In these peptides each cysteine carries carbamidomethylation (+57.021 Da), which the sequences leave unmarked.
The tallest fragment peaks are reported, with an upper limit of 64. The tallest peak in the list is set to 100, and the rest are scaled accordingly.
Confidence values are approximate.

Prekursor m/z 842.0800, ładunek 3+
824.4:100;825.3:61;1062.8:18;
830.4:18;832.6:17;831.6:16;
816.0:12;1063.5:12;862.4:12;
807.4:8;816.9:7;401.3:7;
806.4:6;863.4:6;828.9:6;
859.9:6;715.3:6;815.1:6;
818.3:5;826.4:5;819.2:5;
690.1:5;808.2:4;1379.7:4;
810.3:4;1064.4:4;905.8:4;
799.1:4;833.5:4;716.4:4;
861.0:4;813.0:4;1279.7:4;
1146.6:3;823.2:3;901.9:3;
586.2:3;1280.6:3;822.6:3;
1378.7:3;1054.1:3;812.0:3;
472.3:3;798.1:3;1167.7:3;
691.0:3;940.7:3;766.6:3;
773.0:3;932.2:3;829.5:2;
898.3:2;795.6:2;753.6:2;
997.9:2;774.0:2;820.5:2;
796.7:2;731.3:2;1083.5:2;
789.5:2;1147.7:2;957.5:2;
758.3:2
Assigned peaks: 401.3 [y3+ +PER], 472.3 [y4+ +A], 586.2 [y5+ +N], 715.3 [y6+ +E], 862.4 [y7+ +F], 1146.6 [y10+ +GNL], 1279.7 [b11+], 1378.7 [b12+ +V], 1062.8 [b19++], 957.5 [y8-H2O+], 716.4 [y6+ iso1], 863.4 [y7+ iso1], 1147.7 [y10+ iso1], 1280.6 [b11+ iso1]
Sequences that fit:
  (pyro)-QAMAFLYDKDLVGNLFENAPER, probability 0.90
Molecular formula: C114H170N28O35S; Error: +3.1 ppm; Source protein: Large ribosomal subunit protein bL17c (CHLRE_02g108850v5, A8I3M4); Organism: Chlamydomonas reinhardtii

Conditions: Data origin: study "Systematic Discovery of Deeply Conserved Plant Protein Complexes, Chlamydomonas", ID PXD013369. The specimen is from Chlamydomonas reinhardtii. Native lysis (liquid N2 grinding, freeze-thaw, NP40 buffer, sonication) or CelLytic PN nuclear extraction; SEC (BioSep-SEC-s4000) or mixed-bed ion exchange (PolyWAX-PolyWAX-PolyCAT); trypsin digestion (SP3 or in solution); C18 desalting; 75 min topspeed CID LC-MS/MS on Orbitrap Fusion or Fusion Lumos. Sample details: run type: fraction series; strain: UTEX 2337 (cell wall-less); material: whole cells; extract: nuclear extract (CelLytic PN kit); method: size exclusion fractionation (BioSep-SEC-s4000), Orbitrap Fusion; fraction: 14. The digesting enzyme was trypsin. Fragments were measured at unit resolution, so match them within 0.5 m/z.